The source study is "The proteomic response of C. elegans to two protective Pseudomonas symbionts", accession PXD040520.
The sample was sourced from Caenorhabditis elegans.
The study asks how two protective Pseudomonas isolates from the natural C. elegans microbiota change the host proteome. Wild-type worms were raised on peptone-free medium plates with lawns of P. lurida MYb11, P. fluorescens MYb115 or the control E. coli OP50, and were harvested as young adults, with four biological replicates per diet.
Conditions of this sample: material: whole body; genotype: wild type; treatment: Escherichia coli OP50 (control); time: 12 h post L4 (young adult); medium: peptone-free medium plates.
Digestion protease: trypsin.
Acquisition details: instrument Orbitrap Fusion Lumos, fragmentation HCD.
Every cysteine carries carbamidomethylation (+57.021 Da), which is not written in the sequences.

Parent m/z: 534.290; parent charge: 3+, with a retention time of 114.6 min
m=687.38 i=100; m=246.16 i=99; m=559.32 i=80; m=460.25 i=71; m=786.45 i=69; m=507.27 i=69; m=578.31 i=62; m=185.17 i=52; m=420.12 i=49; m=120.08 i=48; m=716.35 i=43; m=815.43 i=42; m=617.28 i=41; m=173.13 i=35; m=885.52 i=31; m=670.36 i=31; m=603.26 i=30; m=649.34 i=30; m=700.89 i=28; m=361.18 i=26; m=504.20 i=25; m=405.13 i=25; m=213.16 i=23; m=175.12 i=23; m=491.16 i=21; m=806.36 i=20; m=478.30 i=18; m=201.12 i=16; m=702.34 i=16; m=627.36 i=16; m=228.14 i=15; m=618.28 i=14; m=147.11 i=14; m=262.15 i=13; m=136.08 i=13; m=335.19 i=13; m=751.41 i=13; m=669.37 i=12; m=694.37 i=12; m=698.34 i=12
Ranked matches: {"VIDSSDVVVQVVDAR": "high"}
Molecular formula: C68H117N19O25 | Intensity explained: 59% | Bond coverage: 10 of 14 | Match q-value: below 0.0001 | From protein: Nucleolar GTP-binding protein 2 (ngp-1, Q9XXN4) | Residues: 228-242 | Protein's organism: Caenorhabditis elegans | Measured neutral mass: 1599.848 Da | Residues whose order the peaks leave open: V1-I2, D3-D6
Peak labels:
* 687.38 = y6
* 246.16 = y2
* 559.32 = y5
* 460.25 = y4
* 786.45 = y7
* 185.17 = a2
* 716.35 = b7
* 815.43 = b8
* 617.28 = b6
* 885.52 = y8
* 670.36 = y6-17
* 361.18 = y3
* 405.13 = DSSD internal
* 213.16 = b2
* 175.12 = y1
* 228.14 = VQ internal
* 335.19 = y6-18(2+)
* 669.37 = y6-18
* 698.34 = b7-18